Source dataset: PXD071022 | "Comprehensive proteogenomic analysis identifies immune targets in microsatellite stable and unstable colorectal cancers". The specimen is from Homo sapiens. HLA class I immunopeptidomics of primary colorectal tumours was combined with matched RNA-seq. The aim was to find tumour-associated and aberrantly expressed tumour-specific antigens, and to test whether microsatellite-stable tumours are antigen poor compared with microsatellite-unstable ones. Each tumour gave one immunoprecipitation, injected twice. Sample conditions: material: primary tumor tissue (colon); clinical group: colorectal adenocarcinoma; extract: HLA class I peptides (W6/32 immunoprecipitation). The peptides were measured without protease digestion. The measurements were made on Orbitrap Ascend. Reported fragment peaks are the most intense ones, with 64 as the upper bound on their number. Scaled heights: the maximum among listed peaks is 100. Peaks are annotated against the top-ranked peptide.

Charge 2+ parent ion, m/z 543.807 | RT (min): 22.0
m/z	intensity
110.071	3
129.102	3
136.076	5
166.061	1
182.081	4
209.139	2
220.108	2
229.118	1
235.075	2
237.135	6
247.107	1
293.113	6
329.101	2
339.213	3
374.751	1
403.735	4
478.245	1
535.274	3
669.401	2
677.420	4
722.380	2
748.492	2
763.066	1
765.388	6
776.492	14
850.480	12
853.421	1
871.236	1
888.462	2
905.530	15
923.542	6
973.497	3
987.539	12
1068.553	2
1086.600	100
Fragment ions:
110.071  imm H
136.076  imm Y
182.081  y1
209.139  a2
237.135  b2
293.113  y2-H2O
339.213  b6²⁺
677.420  b6
722.380  y6
748.492  a7
776.492  b7
850.480  y7
905.530  b8
987.539  y8
1086.600  p
Sequences that fit:
1) VHKRGVVEY: 0.99
Mods: none
Theoretical neutral mass: 1085.5982 Da
Bonds covered: 6 of 8
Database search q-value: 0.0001
From protein: DNA-directed RNA polymerase III subunit RPC3 (POLR3C, Q9BUI4)
Position in protein: 67-75
Protein's organism: Homo sapiens
Observed mass: 1085.599 Da